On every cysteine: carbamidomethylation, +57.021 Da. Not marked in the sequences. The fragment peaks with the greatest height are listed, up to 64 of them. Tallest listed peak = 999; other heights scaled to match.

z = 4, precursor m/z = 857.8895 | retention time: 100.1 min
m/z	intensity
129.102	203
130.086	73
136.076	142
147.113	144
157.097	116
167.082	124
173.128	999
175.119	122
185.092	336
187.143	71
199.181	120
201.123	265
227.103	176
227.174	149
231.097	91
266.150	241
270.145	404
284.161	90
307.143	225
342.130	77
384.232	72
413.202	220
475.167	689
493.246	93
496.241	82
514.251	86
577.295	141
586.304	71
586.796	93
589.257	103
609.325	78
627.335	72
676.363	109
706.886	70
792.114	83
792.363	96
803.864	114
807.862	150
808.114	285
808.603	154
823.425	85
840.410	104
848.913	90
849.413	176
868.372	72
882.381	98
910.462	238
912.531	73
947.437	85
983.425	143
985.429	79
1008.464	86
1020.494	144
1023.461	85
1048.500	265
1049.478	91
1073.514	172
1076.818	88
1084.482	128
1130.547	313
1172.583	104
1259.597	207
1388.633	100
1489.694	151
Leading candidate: SLPSVETLGCTSVICSDKTGTLTTNQM(+15.99)SVCK plus a calcium ion in place of two protons (+37.947 Da), site not determined
Certainty: tentative
Measured neutral mass: 3427.529 Da
Interpreted peaks: 129.10 (y1-H2O) | 130.09 (y1-NH3) | 147.11 (y1) | 173.13 (a2) | 201.12 (b2) | 266.15 (PSV-H2O internal) | 284.16 (PSV internal) | 307.14 (y2) | 413.20 (PSVE internal) | 493.25 (y4) | 514.25 (PSVET internal) | 627.34 (PSVETL internal) | 807.86 (y29 4+) | 808.11 (y29 4+ 13C) | 882.38 (y7) | 983.43 (y8) | 1076.82 (y29 3+) | 1084.48 (y9)

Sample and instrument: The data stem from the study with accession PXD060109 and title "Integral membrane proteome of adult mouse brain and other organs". The sample comes from Mus musculus. Recorded for this sample: genotype: wild type; material: skeletal muscle; extract: integral membrane fraction (carbonate-extracted); time: adult. Proteins were subjected to digestion with trypsin.